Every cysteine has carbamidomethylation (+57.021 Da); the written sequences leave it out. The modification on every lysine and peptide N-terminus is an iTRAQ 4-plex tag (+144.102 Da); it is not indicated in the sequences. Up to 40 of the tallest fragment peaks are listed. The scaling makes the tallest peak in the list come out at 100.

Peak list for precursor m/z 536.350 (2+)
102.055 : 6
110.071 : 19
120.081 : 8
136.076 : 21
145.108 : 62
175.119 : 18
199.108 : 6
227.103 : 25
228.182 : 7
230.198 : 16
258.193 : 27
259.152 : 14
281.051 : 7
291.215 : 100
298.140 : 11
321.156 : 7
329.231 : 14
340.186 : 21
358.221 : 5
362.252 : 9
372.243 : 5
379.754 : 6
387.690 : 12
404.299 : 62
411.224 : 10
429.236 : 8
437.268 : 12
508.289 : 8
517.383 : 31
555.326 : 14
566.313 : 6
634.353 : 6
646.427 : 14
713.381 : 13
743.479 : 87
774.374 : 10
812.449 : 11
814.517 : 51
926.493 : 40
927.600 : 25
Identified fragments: 102.055 imm(E); 145.108 intact tag; 199.108 int. PE-28; 227.103 int. PE; 230.198 a1; 258.193 b1; 291.215 y1; 298.140 int. APE; 329.231 b2; 340.186 int. PEI; 372.243 y5^2; 404.299 y2; 411.224 int. APEI; 517.383 y3; 555.326 b4; 646.427 y4; 743.479 y5; 814.517 y6
Best candidate: IAPEILK (0.75); alternatively LAPEILK (0.15)
The I/L forms fit the peaks equally well.
Observed mass: 1070.685 Da

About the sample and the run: The sample derives from Mus musculus. The peptides result from digestion with trypsin. Instrument for these spectra: Q Exactive.